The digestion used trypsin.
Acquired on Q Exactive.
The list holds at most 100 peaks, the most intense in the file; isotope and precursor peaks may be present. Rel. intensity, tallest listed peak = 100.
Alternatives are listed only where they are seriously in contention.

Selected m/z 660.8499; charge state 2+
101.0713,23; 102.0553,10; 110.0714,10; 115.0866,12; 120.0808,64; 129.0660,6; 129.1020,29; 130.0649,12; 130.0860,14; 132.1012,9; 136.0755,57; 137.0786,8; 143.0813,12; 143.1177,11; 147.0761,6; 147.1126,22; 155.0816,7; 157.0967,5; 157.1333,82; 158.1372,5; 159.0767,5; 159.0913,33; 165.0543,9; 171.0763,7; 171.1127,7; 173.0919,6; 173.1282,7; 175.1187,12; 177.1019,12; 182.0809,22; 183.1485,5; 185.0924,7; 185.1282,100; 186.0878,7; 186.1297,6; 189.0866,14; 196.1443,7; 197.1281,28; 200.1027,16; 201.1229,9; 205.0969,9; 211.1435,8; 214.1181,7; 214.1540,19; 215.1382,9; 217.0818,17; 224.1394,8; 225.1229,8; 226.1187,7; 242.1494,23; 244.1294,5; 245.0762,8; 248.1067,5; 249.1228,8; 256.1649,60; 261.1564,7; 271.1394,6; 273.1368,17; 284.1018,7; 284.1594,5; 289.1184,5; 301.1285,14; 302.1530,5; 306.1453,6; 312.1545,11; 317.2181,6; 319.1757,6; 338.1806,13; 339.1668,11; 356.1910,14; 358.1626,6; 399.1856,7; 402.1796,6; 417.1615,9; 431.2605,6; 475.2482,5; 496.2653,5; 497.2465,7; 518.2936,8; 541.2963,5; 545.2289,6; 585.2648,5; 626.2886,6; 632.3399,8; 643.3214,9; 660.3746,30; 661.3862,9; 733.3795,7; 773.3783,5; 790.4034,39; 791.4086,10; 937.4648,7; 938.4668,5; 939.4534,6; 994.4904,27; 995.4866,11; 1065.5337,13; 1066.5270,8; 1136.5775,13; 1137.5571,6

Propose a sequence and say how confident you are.
ALAAGFGTNSNAVK (prob. 99%)

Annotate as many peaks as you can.
120.0808 [imm. F] | 129.1020 [y1-H2O] | 130.0860 [y1-NH3] | 147.1126 [y1] | 157.1333 [a2] | 158.1372 [a2 isotope] | 185.1282 [b2] | 186.1297 [b2 isotope] | 200.1027 [int. AAG] | 256.1649 [b3] | 306.1453 [int. FGT] | 317.2181 [y3] | 431.2605 [y4] | 518.2936 [y5] | 632.3399 [y6] | 733.3795 [y7] | 773.3783 [y8-NH3] | 790.4034 [y8] | 791.4086 [y8 isotope] | 937.4648 [y9] | 938.4668 [y9 isotope] | 994.4904 [y10] | 995.4866 [y10 isotope] | 1065.5337 [y11] | 1136.5775 [y12]

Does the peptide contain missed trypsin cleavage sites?
None.